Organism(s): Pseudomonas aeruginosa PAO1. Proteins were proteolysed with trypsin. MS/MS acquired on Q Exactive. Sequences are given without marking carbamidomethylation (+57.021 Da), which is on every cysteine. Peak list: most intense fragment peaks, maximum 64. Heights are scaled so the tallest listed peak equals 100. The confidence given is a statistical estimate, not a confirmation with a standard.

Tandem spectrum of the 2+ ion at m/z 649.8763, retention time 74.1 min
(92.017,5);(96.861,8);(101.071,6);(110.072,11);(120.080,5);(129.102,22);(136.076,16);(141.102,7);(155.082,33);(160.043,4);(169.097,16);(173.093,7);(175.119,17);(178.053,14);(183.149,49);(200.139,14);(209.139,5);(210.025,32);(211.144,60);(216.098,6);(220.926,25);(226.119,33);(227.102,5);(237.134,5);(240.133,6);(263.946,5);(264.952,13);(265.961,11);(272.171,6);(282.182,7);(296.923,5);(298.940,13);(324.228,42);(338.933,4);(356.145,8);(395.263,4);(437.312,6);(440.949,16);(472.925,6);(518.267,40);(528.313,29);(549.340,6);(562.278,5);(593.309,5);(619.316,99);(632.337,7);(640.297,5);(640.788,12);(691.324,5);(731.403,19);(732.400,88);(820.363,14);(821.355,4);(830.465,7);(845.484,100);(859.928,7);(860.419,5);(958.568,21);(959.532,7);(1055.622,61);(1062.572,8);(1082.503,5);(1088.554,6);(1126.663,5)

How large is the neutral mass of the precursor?
1297.738 Da, from (m/z − 1.00728) × 2.

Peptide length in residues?
It has 13 residues.

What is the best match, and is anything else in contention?
ATAPILITGASQR, probability 0.99

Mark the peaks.
Q immonium (101.07), internal-AP-CO (141.10), b2-H2O (155.08), internal-AP (169.10), b2 (173.09), y1 (175.12), internal-PI-CO (183.15), internal-PI (211.14), internal-SQ (216.10), b3-H2O (226.12), internal-API (282.18), internal-PIL (324.23), internal-APIL (395.26), internal-PILI (437.31), y5 (518.27), y10^2 (528.31), b6-H2O (549.34), y6 (619.32), y7 (732.40), y8 (845.48), y9 (958.57), y10 (1055.62), y11 (1126.66)

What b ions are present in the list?
b2.

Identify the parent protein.
Dihydromonapterin reductase (folM, Q9HYG9), residues 2 to 14.

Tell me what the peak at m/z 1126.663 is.
m/z 1126.663 represents y11, namely the last 11 residues (APILITGASQR), charge 1+.

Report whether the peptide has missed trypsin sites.
Missed cleavages: none.